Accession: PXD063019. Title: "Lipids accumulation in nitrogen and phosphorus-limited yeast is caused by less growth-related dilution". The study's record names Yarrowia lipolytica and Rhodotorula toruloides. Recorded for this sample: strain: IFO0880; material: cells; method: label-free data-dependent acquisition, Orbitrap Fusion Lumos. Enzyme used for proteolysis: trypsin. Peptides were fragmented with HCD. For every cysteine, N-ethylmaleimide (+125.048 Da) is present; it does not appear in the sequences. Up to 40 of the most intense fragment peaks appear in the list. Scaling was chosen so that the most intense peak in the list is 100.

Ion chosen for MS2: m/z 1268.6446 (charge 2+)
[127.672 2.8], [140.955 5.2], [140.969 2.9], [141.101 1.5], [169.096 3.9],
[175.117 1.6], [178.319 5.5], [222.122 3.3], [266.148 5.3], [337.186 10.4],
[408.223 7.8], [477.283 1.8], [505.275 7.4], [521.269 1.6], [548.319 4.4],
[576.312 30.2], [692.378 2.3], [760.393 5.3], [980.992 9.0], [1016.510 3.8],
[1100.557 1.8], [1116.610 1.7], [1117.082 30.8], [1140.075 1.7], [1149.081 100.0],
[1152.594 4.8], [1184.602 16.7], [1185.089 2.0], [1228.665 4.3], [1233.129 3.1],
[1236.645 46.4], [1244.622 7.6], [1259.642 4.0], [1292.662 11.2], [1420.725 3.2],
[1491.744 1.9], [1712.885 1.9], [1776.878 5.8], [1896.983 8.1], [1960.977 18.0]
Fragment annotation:
175.117  y1+
692.378  y6+
1292.662  y11+
1420.725  y12+
1491.744  y13+
1776.878  y16+
1960.977  y18+
980.992  y18++
1016.510  y19++
1100.557  y21++
1149.081  y22++
1184.602  y23++
1233.129  y24++
169.096  b2+
337.186  b4+
505.275  b6+
576.312  b7+
760.393  b9+
1244.622  b14+
1228.665  y11-CH4SO+
1712.885  y16-CH4SO+
1896.983  y18-CH4SO+
1117.082  y22-CH4SO++
1140.075  y22-H2O++
1152.594  y23-CH4SO++
222.122  b3-H2O+
141.101  a2+
477.283  a6+
548.319  a7+
1236.645  parent-CH4SO++
1259.642  parent-H2O++
266.148  internal-PAP
521.269  internal-PPAAPS
First choice: APAPPAAPSPSTAQPQFVESVM(+15.99)AIR
Posterior probability: 0.99
Modified residues: oxidation on M22; Chemical formula: C112H178N30O35S; Theoretical neutral mass: 2535.2792 Da; Precursor mass error: -1.8 ppm; Matched intensity: 93%; Cleavages seen: 12 of 24; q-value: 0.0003; Observed mass: 2535.275 Da; Residues the ladder does not order: P5-A6, P8-S9, P10-T12, P15-E19, S20-I24